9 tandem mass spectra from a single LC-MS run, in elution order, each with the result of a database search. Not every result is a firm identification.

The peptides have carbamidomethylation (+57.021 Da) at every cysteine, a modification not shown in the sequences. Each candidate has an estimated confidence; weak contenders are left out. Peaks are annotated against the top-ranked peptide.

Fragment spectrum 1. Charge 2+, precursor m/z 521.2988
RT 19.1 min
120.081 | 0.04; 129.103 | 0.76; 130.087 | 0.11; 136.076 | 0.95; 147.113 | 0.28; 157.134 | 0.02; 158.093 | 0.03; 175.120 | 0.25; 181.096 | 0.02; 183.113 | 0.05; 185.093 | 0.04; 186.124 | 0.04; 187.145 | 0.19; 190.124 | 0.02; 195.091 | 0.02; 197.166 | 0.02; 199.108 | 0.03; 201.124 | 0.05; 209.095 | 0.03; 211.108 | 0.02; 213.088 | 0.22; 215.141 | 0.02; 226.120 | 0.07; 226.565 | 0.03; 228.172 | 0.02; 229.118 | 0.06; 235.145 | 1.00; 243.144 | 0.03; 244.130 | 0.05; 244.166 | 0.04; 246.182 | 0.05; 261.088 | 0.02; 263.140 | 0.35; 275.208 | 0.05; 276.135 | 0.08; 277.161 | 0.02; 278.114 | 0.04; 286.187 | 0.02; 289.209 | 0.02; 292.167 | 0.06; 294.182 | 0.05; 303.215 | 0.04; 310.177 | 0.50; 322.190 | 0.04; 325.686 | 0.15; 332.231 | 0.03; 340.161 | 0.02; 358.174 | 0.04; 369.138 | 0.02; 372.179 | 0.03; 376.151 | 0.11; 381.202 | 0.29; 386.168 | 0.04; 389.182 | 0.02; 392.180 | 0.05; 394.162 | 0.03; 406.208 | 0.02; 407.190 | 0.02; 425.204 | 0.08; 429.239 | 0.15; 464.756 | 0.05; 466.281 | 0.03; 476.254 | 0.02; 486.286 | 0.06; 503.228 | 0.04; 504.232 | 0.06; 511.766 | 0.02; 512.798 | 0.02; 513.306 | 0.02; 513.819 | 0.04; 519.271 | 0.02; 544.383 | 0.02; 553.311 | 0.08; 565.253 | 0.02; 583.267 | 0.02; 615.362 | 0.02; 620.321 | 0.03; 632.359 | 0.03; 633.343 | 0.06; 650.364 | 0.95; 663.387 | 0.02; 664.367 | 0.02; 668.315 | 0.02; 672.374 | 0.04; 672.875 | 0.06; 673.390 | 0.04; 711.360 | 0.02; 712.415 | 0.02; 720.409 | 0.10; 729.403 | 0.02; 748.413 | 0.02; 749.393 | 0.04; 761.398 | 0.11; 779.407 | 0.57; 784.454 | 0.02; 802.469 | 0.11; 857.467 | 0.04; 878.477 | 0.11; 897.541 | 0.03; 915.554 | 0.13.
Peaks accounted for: 129.103 = y1-H2O; 147.113 = y1; 429.239 = y8++; 130.087 = y1-NH3; 720.409 = y7; 464.756 = y9++; 275.208 = y2; 322.190 = b3; 857.467 = y8; 157.134 = a2; 668.315 = b7; 663.387 = y6
Possible identities: {"IAHGMASVKK": "85%"}
Calculated monoisotopic mass: 1040.5801 Da; Error: +2.8 ppm; Intensity explained: 16%; Bond coverage: 7 of 9; Source protein: Hydrogenase, Fe-only (Ferpe_0292, H9UA90); Protein positions: 471-480; Peptide ends: one end was not made by the enzyme

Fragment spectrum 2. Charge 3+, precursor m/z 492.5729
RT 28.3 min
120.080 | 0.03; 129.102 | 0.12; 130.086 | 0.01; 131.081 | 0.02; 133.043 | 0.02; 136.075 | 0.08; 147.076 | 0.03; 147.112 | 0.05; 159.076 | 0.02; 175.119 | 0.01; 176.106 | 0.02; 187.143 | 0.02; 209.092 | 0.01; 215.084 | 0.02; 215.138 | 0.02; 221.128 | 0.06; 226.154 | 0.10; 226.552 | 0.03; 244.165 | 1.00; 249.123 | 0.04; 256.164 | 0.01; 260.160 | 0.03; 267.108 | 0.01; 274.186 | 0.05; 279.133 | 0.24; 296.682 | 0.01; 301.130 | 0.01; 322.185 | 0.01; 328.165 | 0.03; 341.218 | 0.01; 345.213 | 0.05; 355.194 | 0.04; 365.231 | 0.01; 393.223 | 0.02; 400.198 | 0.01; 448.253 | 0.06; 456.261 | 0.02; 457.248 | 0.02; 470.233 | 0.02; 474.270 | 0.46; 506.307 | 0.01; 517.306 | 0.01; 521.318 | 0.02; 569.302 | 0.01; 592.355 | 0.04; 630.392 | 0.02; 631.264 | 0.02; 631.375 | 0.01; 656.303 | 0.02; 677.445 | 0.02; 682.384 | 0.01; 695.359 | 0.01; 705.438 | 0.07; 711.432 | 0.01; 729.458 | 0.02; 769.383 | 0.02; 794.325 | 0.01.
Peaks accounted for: 129.102 = y1-H2O; 136.075 = imm Y; 147.112 = y1; 470.233 = y4; 631.264 = b5; 133.043 = imm C(cam); 656.303 = b11-H2O++; 569.302 = y5; 301.130 = b2; 794.325 = b6; 130.086 = y1-NH3; 682.384 = y6; 400.198 = b3
Possible identities: {"HYVACYLVHEGK": "85%"}
Calculated monoisotopic mass: 1474.7027 Da; Error: -4.0 ppm; Intensity explained: 13%; Bond coverage: 7 of 11; Source protein: Oligopeptide/dipeptide ABC transporter, ATP-binding protein (Ferpe_1458, H9UDD4); Protein positions: 318-329; Peptide ends: one end was not made by the enzyme

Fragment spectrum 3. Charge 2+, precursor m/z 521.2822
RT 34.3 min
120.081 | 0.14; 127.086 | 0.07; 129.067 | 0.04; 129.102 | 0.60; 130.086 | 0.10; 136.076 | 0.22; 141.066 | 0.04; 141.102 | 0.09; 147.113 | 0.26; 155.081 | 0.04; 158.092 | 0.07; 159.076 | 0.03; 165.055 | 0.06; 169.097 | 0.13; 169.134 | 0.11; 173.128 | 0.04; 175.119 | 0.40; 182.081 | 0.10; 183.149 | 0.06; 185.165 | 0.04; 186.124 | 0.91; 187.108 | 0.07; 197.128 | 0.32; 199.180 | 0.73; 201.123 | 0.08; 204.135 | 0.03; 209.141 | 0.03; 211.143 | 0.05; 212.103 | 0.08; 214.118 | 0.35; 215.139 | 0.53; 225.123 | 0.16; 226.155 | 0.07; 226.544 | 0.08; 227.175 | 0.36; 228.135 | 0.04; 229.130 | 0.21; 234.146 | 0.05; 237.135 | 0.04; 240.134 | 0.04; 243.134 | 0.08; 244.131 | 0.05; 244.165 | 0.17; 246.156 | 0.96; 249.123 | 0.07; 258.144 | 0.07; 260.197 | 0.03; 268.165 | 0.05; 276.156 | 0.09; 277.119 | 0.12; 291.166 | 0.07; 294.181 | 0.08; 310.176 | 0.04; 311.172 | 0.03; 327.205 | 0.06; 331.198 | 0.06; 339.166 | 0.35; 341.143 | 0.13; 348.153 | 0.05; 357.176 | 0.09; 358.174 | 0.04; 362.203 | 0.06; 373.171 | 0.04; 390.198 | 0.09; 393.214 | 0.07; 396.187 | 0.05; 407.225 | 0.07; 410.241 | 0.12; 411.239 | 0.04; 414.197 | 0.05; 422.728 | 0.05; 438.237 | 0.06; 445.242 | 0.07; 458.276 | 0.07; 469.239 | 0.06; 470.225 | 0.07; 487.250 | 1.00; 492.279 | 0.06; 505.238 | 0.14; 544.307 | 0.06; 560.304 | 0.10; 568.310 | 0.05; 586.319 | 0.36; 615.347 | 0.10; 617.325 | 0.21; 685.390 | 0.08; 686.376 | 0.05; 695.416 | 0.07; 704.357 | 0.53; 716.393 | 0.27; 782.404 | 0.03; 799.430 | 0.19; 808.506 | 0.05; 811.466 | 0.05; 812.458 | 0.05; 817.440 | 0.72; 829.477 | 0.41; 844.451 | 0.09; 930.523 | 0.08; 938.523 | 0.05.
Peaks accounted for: 487.250 = y4; 129.102 = y1-H2O; 215.139 = a2; 586.319 = y5; 339.166 = b3-H2O; 147.113 = y1; 799.430 = y7; 225.123 = b2-H2O; 341.143 = int(PNE); 410.241 = int(NVVP); 130.086 = y1-NH3; 357.176 = b3; 276.156 = y2; 390.198 = y3; 243.134 = b2; 685.390 = y6; 258.144 = y2-H2O; 470.225 = y4-NH3; 438.237 = b4-H2O; 327.205 = int(LNV); 469.239 = y4-H2O; 568.310 = y5-H2O; 244.131 = y4++; 373.171 = y3-NH3; 311.172 = int(VPN); 782.404 = y7-NH3
Possible identities: {"ELNVVPNEK": "99%"}
Calculated monoisotopic mass: 1040.5502 Da; Error: -0.4 ppm; Intensity explained: 31%; Bond coverage: 7 of 8; Source protein: Fructose-1-phosphate kinase/fructose-6-phosphate kinase (Ferpe_1080, H9UCE2); Protein positions: 25-33; Peptide ends: one end was not made by the enzyme

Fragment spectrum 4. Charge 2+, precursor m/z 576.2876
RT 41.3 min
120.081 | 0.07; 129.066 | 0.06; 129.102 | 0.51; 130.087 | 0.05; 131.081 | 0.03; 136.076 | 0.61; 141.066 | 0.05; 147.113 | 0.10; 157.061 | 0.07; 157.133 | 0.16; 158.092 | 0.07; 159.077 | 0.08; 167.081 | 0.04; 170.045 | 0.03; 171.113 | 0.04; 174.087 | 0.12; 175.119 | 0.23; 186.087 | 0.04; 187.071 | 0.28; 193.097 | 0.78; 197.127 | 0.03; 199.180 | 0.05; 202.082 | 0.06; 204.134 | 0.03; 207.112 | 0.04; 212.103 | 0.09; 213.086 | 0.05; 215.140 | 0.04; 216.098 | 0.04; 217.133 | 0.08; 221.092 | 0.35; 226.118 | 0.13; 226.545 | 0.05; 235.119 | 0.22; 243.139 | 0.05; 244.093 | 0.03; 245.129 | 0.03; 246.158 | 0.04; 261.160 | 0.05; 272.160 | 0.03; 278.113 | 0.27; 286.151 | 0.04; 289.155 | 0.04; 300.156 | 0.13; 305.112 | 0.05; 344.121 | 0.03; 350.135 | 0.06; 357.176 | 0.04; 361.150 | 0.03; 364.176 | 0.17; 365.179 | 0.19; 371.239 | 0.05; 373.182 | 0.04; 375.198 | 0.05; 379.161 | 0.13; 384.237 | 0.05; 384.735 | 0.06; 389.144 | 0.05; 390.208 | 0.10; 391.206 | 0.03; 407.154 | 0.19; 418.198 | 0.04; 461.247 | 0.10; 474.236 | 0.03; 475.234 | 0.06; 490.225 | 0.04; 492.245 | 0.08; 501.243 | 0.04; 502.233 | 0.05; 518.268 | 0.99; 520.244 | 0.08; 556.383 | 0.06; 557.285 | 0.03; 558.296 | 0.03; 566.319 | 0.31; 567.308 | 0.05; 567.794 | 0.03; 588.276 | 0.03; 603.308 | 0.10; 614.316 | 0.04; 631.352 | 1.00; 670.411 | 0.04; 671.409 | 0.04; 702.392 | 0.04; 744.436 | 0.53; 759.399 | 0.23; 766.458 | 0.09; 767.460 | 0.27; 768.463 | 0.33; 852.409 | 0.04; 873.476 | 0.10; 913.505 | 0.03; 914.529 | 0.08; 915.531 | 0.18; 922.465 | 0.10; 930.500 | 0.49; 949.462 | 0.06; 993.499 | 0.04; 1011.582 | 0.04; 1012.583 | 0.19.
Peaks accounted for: 136.076 = imm Y; 175.119 = y1; 759.399 = y7; 922.465 = y8; 603.308 = y5; 212.103 = b3-H2O; 159.077 = b2; 158.092 = y1-NH3; 141.066 = b2-H2O; 375.198 = y3; 490.225 = y4; 246.158 = y2; 993.499 = y9; 131.081 = a2
Possible identities: {"ASAYGVIDEAR": "90%"}
Calculated monoisotopic mass: 1150.5619 Da; Error: -1.0 ppm; Intensity explained: 14%; Bond coverage: 8 of 10; Source protein: Pyrophosphate--fructose 6-phosphate 1-phosphotransferase (pfp, H9UDC8); Protein positions: 17-27; Peptide ends: one end was not made by the enzyme

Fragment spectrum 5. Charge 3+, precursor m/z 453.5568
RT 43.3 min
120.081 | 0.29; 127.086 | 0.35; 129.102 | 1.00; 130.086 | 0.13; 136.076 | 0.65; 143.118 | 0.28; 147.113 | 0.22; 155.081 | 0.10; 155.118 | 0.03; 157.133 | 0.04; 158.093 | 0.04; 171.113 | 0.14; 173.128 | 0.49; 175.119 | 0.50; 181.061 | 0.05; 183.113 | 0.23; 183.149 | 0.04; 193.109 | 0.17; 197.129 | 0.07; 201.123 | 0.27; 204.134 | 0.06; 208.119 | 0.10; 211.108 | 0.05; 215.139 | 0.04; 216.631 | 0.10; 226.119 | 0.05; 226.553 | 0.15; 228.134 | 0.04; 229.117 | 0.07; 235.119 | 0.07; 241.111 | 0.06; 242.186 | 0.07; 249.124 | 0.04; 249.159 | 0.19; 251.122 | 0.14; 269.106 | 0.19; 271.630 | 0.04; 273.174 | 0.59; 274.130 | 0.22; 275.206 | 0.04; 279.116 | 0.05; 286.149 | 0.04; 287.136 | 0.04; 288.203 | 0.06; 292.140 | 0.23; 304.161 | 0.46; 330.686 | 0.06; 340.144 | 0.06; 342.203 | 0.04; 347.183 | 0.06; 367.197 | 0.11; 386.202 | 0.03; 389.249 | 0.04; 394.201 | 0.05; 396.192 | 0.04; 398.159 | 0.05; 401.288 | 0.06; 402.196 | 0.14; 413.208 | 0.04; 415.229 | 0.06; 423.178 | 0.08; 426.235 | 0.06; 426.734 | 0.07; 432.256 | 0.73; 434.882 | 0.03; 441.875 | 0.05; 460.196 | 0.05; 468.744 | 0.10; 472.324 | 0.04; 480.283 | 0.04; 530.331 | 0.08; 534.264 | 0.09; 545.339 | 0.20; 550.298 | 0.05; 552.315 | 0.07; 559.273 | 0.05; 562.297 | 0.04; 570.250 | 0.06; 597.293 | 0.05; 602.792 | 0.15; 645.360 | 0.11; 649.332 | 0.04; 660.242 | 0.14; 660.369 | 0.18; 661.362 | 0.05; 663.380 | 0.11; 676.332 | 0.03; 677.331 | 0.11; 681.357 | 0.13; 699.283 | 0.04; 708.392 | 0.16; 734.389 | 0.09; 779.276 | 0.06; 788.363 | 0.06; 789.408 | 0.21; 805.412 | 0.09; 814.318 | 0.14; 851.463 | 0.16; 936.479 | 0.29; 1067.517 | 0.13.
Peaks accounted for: 432.256 = y3; 273.174 = y4++; 175.119 = y1; 304.161 = y2; 127.086 = a2; 120.081 = imm F; 936.479 = y7; 201.123 = int(DL-CO); 292.140 = b3; 274.130 = b3-H2O; 789.408 = y6; 545.339 = y4; 269.106 = int(HM); 660.369 = y5; 602.792 = y9++; 251.122 = int(MF-CO); 402.196 = y9+++; 814.318 = b7; 1067.517 = y8; 208.119 = y3-NH3++; 468.744 = y7++; 216.631 = y3++; 155.081 = b2; 534.264 = y8++; 423.178 = b4; 235.119 = int(PH); 229.117 = int(DL); 242.186 = int(LK); 330.686 = y5++; 570.250 = b5; 241.111 = int(HM-CO); 415.229 = y3-NH3; 279.116 = int(MF); 286.149 = y2-H2O; 158.093 = y1-NH3; 287.136 = y2-NH3; 386.202 = y6-H2O++
Possible identities: {"GPHMFEDLKER": "99%"}
Calculated monoisotopic mass: 1357.6449 Da; Error: +2.7 ppm; Intensity explained: 49%; Bond coverage: 9 of 10; Source protein: Dinitrogenase iron-molybdenum cofactor biosynthesis domain-containing protein (Ferpe_1872, H9UEH8); Protein positions: 107-117; Peptide ends: one end was not made by the enzyme

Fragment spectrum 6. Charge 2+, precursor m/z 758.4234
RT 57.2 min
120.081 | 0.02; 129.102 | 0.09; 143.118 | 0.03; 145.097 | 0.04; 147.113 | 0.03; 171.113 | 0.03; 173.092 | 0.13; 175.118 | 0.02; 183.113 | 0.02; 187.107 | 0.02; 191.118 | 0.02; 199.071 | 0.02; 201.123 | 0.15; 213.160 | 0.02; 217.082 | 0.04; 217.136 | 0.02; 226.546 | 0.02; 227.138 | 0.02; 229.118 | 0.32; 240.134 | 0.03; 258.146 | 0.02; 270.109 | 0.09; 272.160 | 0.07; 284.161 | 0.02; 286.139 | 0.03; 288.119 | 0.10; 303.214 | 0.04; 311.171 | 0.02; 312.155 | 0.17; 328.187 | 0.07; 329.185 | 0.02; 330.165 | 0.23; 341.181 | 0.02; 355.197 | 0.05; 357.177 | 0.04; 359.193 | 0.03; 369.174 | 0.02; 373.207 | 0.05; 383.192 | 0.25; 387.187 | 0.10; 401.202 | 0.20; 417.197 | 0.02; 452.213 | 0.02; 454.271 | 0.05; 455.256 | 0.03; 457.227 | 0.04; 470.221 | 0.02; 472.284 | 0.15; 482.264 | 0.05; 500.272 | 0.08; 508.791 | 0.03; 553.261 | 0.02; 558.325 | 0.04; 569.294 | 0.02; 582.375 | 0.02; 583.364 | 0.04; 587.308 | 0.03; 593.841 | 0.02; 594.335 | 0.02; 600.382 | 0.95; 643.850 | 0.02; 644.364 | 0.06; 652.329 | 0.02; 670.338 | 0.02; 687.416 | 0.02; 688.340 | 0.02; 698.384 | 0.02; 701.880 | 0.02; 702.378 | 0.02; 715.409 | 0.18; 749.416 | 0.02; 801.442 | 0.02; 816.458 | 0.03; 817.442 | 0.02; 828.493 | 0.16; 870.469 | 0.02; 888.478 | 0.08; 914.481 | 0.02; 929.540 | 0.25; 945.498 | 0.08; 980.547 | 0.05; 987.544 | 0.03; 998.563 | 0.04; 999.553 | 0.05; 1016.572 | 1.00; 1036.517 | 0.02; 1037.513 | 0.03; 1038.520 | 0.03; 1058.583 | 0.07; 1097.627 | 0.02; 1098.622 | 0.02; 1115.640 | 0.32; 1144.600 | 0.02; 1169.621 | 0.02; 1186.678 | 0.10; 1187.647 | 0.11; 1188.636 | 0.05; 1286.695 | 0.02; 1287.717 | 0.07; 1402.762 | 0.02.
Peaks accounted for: 1016.572 = y9; 600.382 = y5; 229.118 = b2; 1115.640 = y10; 383.192 = b4-H2O; 929.540 = y8; 330.165 = b3; 401.202 = b4; 715.409 = y6; 312.155 = b3-H2O; 828.493 = y7; 201.123 = a2; 173.092 = int(TA); 387.187 = int(DTAV); 1186.678 = y11; 288.119 = int(DTA); 270.109 = int(DTA-H2O); 129.102 = y1-H2O; 500.272 = b5; 272.160 = int(TAV); 1287.717 = y12; 644.364 = y12++; 373.207 = a4; 482.264 = b5-H2O; 999.553 = y9-NH3; 998.563 = y9-H2O; 145.097 = int(TA-CO); 558.325 = y10++; 217.082 = int(DT); 303.214 = y2; 240.134 = int(AVS-H2O); 359.193 = int(TAVS); 587.308 = b6; 508.791 = y9++; 147.113 = y1; 143.118 = int(AV-CO); 171.113 = int(AV); 593.841 = y11++; 801.442 = b8; 670.338 = b7-H2O; 702.378 = y13++ 13C; 569.294 = b6-H2O; 749.416 = precursor-H2O++; 417.197 = int(STLD); 1402.762 = y13; 258.146 = int(AVS); 1098.622 = y10-NH3; 199.071 = int(DT-H2O); 582.375 = y5-H2O; 187.107 = int(VS); 1097.627 = y10-H2O; 701.880 = y13++; 698.384 = y6-NH3
Possible identities: {"LDTAVSTLDPTVRK": "99%"}
Calculated monoisotopic mass: 1514.8304 Da; Error: +1.2 ppm; Intensity explained: 79%; Bond coverage: 11 of 13; Source protein: ABC-type dipeptide transport system, periplasmic component (Ferpe_0409, H9UAK6); Protein positions: 493-506; Peptide ends: one end was not made by the enzyme

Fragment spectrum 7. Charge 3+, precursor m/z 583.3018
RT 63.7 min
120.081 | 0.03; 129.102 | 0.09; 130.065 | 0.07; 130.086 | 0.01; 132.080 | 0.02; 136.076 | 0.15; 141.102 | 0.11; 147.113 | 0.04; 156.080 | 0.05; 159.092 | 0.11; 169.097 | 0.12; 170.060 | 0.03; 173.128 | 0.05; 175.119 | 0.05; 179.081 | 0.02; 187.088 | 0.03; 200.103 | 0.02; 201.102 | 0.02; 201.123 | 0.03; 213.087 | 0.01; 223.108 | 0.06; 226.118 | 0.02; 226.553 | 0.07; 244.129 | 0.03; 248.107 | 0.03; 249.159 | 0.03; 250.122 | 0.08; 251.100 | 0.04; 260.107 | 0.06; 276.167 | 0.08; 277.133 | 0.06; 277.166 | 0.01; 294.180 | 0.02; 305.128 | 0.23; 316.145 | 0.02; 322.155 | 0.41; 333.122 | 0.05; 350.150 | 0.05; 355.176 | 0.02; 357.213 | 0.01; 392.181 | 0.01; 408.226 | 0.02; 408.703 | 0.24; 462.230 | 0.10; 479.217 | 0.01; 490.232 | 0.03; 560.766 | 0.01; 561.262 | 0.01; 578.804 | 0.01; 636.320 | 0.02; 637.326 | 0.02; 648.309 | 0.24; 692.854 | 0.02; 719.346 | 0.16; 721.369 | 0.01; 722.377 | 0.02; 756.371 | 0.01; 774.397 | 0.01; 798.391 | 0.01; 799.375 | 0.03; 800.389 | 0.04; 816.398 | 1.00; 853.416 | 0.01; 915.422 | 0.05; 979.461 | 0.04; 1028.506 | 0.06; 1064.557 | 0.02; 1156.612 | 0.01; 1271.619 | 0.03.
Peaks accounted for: 719.346 = b12-NH3++; 136.076 = imm Y; 129.102 = y1-H2O; 1028.506 = y8; 173.128 = a2; 915.422 = y7; 800.389 = y6; 147.113 = y1; 1271.619 = y10; 120.081 = imm F; 201.123 = b2; 637.326 = y5; 692.854 = y11++; 294.180 = y2; 408.226 = y3; 636.320 = y10++; 130.086 = y1-NH3; 578.804 = y9++; 774.397 = y12++; 1156.612 = y9; 392.181 = y6-NH3++
Possible identities: {"ISYIDKLDYTQNFK": "99%"}
Calculated monoisotopic mass: 1746.8829 Da; Error: +0.4 ppm; Intensity explained: 19%; Bond coverage: 11 of 13; Source protein: ABC-type dipeptide/oligopeptide/nickel transport system, permease component (Ferpe_1839, H9UEE7); Protein positions: 111-124; Peptide ends: one end was not made by the enzyme

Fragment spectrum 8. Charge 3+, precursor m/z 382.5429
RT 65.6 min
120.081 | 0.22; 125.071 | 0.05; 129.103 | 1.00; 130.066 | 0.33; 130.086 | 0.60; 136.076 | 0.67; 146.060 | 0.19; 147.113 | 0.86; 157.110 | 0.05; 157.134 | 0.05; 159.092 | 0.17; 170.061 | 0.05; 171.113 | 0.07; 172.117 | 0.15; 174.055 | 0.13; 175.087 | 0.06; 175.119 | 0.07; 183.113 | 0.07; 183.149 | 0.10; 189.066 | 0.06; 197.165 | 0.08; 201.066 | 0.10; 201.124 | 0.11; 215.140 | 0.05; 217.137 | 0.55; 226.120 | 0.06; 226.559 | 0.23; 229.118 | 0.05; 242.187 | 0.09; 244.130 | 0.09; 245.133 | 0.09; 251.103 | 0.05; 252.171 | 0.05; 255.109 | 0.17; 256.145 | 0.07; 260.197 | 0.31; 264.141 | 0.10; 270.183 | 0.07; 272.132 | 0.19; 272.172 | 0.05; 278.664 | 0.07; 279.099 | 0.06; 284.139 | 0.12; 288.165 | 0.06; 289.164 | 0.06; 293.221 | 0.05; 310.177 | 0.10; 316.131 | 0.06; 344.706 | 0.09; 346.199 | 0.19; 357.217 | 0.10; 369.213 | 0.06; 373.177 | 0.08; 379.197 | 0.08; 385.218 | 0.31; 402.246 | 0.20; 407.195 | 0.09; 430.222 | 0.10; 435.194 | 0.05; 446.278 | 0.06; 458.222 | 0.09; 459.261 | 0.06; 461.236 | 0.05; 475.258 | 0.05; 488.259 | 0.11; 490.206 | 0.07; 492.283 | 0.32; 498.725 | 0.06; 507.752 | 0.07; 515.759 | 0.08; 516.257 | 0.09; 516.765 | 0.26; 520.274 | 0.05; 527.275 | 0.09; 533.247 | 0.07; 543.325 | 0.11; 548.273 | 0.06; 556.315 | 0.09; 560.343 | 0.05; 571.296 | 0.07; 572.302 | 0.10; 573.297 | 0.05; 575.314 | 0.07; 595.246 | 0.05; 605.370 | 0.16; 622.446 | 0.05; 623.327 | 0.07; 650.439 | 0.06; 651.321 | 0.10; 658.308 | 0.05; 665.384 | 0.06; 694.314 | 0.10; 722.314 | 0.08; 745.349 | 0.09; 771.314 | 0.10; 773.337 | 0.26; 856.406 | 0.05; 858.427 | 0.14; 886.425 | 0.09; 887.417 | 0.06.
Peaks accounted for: 129.103 = y1-H2O; 147.113 = y1; 130.086 = y1-NH3; 260.197 = y2; 385.218 = b3; 516.765 = y7++; 159.092 = imm W; 858.427 = a6; 201.124 = a2; 651.321 = b5-NH3; 886.425 = b6; 242.187 = y2-H2O; 571.296 = b4; 575.314 = y4; 507.752 = y7-H2O++; 459.261 = y6++; 288.165 = y4++; 658.308 = int(RWPW[+31.9898]); 435.194 = b6-NH3++; 461.236 = y3-NH3; 229.118 = b2
Possible identities: {"LDRWPW[+31.9898]LK": "45%", "LDRW[+31.9898]PWLK": "40%"}
Source protein: Oxidoreductase, aryl-alcohol dehydrogenase like protein (Ferpe_1012, H9UC78); Protein positions: 227-234

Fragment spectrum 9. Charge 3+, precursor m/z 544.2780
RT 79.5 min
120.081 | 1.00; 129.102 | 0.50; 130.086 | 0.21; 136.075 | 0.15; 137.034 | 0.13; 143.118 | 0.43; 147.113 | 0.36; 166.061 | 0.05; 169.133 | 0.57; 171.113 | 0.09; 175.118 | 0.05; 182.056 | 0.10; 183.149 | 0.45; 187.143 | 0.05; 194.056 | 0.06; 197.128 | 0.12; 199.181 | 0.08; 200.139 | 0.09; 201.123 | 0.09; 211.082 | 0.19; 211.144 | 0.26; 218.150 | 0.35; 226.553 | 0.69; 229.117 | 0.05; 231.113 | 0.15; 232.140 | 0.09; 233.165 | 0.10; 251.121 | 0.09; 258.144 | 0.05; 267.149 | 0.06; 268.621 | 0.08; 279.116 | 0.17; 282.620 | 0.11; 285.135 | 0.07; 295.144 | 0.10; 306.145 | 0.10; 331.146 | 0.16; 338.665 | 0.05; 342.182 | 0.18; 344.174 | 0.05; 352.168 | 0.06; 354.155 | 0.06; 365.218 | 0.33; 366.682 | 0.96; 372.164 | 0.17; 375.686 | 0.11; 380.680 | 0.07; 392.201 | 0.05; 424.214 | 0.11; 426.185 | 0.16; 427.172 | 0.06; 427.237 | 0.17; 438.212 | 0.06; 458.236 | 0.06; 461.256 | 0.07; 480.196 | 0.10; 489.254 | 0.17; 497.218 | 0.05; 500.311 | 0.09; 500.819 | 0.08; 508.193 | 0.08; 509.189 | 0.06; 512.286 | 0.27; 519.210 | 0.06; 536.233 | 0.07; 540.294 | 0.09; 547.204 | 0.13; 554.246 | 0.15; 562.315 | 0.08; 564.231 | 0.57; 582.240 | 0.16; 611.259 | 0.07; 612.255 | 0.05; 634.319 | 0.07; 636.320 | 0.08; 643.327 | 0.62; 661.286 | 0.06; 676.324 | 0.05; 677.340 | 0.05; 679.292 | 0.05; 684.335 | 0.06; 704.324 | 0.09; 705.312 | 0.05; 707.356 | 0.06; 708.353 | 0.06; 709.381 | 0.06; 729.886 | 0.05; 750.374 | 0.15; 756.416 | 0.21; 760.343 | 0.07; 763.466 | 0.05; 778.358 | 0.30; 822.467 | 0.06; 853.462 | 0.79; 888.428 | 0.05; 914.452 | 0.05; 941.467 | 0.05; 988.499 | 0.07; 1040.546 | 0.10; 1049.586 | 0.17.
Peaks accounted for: 120.081 = imm F; 853.462 = y7; 643.327 = y5; 169.133 = int(PV-CO); 564.231 = b5-H2O; 129.102 = y1-H2O; 183.149 = int(PI-CO); 147.113 = y1; 218.150 = y2; 365.218 = y3; 778.358 = b7; 512.286 = y4; 211.144 = int(PI); 756.416 = y6; 130.086 = y1-NH3; 211.082 = b2; 342.182 = int(PIM); 372.164 = int(SFH); 1049.586 = y9; 489.254 = int(PIMF); 279.116 = int(MF); 427.237 = y7++; 582.240 = b5; 331.146 = b6-H2O++; 426.185 = int(MFF); 554.246 = a5; 197.128 = int(PV); 282.620 = b5-H2O++; 295.144 = int(FF); 251.121 = int(MF-CO); 201.123 = y2-NH3; 200.139 = y2-H2O; 636.320 = int(PIMFF); 380.680 = b7-H2O++; 285.135 = int(FH); 988.499 = b9; 760.343 = b7-H2O; 438.212 = b8++; 354.155 = int(SFH-H2O); 267.149 = int(FF-CO); 661.286 = b6-H2O; 707.356 = int(PIMFFA); 427.172 = b4-H2O; 392.201 = int(IMF); 497.218 = int(MFFA); 679.292 = b6
Possible identities: {"GH[+15.9949]SFHPVPIMFFAK": "75%"}

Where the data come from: Source species: Fervidobacterium pennivorans DSM 9078. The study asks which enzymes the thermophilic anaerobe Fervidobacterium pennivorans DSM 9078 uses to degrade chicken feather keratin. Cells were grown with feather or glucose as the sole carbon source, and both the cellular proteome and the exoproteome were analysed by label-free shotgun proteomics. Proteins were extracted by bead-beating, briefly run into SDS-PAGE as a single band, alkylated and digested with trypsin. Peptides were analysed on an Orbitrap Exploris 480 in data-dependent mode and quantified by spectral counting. Recorded for this sample: strain: DSM 9078; genome: CP003260. Digestion enzyme: trypsin. Acquired on Orbitrap Exploris 480.